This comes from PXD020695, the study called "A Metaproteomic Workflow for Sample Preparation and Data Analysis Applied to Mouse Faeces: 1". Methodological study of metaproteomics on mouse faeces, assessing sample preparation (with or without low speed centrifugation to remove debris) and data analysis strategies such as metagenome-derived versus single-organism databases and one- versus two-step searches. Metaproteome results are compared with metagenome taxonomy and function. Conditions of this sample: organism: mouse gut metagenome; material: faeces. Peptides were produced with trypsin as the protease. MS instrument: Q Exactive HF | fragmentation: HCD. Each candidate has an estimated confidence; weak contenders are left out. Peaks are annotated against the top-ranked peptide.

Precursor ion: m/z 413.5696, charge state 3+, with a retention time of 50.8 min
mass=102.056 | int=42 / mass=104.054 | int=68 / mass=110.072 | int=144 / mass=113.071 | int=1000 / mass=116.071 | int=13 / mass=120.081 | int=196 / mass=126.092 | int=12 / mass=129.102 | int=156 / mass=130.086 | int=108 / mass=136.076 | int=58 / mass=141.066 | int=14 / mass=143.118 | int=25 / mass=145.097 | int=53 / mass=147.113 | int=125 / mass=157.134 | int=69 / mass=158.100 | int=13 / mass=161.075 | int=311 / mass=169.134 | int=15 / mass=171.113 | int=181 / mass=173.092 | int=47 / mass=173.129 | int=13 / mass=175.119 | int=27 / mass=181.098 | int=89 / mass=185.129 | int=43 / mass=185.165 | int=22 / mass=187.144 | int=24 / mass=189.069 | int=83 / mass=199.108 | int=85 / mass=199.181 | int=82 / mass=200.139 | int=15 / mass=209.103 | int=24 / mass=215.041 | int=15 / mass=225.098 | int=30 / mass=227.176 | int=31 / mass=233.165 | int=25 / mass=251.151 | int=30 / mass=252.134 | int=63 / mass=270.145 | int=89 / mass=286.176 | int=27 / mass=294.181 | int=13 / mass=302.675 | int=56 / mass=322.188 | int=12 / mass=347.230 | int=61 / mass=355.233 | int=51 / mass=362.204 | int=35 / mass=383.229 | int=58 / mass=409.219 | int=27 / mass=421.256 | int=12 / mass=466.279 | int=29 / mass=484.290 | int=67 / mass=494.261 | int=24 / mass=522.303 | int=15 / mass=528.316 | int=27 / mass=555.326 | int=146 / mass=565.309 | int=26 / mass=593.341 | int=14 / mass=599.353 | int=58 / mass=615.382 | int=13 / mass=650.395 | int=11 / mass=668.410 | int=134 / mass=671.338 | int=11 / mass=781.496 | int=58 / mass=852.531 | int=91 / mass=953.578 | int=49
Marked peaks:
104.054: M immonium
110.072: H immonium
129.102: y1-H2O
130.086: y1-NH3
147.113: y1
161.075: a2
189.069: b2
252.134: int PTA-H2O
270.145: int PTA
286.176: int TAI
322.188: int IAH
347.230: y3
383.229: int PTAI
409.219: int AHTV
466.279: y4-H2O
484.290: y4
555.326: y5
650.395: y6-H2O
668.410: y6
781.496: y7
852.531: y8
953.578: y9
Interpretation: GMPTAIIAHTVK, firm
Modifications: none; Molecular formula: C55H95N15O15S; Calculated mass: 1237.6853 Da; Error: +1.4 ppm; Intensity explained: 42%; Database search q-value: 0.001